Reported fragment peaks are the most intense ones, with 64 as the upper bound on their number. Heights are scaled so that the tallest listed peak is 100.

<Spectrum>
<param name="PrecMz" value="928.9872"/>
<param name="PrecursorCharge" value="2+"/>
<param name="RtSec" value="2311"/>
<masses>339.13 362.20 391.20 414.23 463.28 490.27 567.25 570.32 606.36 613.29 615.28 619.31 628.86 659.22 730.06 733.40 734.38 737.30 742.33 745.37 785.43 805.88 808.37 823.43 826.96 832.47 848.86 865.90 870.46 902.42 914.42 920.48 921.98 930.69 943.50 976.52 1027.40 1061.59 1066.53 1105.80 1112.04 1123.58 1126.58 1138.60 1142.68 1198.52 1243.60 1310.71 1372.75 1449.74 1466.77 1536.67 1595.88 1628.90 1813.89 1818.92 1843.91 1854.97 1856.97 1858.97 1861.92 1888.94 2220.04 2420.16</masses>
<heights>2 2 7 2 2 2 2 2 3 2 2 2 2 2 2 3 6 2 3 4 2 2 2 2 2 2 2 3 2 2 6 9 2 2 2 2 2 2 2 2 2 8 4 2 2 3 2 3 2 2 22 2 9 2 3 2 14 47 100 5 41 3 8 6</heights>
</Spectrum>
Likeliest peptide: FN[+0.9840]KPFVFLMIEQNTK 55%
Ions assigned: [(1856.97, "precursor"), (1466.77, "y12"), (920.48, "precursor-NH3²⁺"), (1123.58, "y9"), (391.20, "b3"), (734.38, "b6"), (619.31, "y5"), (976.52, "y8"), (490.27, "y4"), (362.20, "y3"), (1449.74, "y12-NH3")]

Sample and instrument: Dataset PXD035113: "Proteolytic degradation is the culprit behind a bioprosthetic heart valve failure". Sample origin: Homo sapiens. Cleavage enzyme: trypsin. The instrument used was maXis.